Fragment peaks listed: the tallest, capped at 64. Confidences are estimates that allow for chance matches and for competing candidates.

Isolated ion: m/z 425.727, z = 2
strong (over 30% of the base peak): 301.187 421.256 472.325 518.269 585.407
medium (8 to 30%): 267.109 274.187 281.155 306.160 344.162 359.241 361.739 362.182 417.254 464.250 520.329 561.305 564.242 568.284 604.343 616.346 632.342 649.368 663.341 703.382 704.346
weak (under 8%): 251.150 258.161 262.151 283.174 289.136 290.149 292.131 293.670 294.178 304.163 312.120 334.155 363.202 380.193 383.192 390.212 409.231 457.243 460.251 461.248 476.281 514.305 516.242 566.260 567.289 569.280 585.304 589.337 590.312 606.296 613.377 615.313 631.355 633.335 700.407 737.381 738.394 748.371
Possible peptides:
* FAAPYPGK (confidence 99%)
Modified residues: none
Molecular formula: C42H59N9O10
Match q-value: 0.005
Species: Myxococcus xanthus
Precursor neutral mass: 849.439 Da
Cleavage: one end was not made by the enzyme
Residues the ladder does not order: P6-G7
Fragment ions: [(301.187, "y3"), (632.342, "y6"), (561.305, "y5"), (704.346, "b7"), (703.382, "y7"), (281.155, "y5^2"), (464.250, "y4"), (290.149, "b3"), (283.174, "y3-18"), (615.313, "y6-17")]

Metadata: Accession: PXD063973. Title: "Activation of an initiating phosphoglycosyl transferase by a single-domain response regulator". Sample from Myxococcus xanthus DK 1622. Recorded for this sample: strain: DK1622 background; material: cells. Cleaved with trypsin. The instrument was Orbitrap Exploris 480, and the fragmentation method was HCD.